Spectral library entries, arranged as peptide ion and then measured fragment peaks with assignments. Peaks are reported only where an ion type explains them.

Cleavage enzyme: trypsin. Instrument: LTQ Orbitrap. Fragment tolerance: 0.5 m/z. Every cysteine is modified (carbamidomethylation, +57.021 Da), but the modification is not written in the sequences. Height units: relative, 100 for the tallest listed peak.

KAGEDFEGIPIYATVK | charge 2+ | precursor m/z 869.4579
501.12 26 b5+
581.20 11 y5+
773.28 9 y7-H2O+
777.24 28 b7+
778.37 16 b7+ 13C
791.32 96 y7+
792.35 38 y7+ 13C
860.26 39 p-H2O++
929.33 9 b9-H2O+
947.29 100 b9+
948.28 43 b9+ 13C
961.29 45 y9+
962.33 22 y9+ 13C
1157.44 21 b11+
1158.43 9 b11+ 13C
1237.40 37 y11+
1238.39 23 y11+ 13C
Assignment confidence: 99%

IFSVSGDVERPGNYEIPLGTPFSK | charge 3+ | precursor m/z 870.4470
423.66 8 y8++
478.16 9 y4+
760.57 45 y14++
783.90 7 y22+++
826.14 20 b15++
838.59 27 y15++
846.34 71 y8+
847.31 23 y8+ 13C
882.89 19 b16++
902.92 18 y16++
916.20 7 b9-H2O+
952.59 11 y17++
959.33 9 y9+
987.93 8 b18++
1009.75 7 y18++
1038.68 47 y19++
1082.13 70 y20++
1090.33 22 b10+
1091.40 8 b10+ 13C
1131.70 16 y21++
1175.20 100 y22++
Assignment confidence: 99%